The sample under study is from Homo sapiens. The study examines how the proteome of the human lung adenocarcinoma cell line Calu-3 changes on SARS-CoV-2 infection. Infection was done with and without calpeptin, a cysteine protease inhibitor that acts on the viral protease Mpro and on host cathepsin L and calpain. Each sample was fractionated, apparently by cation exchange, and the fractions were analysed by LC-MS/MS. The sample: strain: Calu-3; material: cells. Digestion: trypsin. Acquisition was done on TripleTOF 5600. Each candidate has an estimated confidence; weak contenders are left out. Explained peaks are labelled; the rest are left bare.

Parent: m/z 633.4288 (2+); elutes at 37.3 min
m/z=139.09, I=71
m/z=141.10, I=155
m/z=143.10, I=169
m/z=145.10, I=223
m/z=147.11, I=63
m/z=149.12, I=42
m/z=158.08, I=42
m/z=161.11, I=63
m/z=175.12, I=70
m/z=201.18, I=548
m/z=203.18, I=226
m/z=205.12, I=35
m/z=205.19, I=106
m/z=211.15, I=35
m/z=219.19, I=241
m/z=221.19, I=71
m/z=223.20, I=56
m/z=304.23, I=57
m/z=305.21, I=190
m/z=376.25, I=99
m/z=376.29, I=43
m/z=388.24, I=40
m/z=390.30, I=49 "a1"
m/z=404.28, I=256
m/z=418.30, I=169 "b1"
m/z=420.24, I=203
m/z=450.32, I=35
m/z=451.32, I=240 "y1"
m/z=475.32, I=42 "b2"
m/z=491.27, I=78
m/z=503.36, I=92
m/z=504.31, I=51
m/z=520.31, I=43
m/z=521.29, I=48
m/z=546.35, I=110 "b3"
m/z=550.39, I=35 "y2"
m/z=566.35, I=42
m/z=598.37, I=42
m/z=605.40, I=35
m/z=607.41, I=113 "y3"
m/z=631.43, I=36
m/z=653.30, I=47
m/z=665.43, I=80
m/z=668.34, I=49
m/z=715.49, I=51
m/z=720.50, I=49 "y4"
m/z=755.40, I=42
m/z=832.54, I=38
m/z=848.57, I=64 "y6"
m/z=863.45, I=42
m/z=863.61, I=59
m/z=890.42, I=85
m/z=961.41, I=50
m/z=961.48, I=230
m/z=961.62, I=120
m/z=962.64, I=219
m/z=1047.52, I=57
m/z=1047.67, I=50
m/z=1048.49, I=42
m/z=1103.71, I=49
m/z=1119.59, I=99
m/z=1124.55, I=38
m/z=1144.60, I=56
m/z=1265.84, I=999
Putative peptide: (+304.21)-IGALGVK(+304.21)
Match confidence: very likely
Molecular formula: C44[13C]14H104N14[15N]2O14 | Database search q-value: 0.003 | Source protein: Uncharacterized protein KIAA1755 (KIAA1755, Q5JYT7) | Position in protein: 566-572 | Precursor neutral mass: 1264.843 Da | Order not fixed by the main ion series: none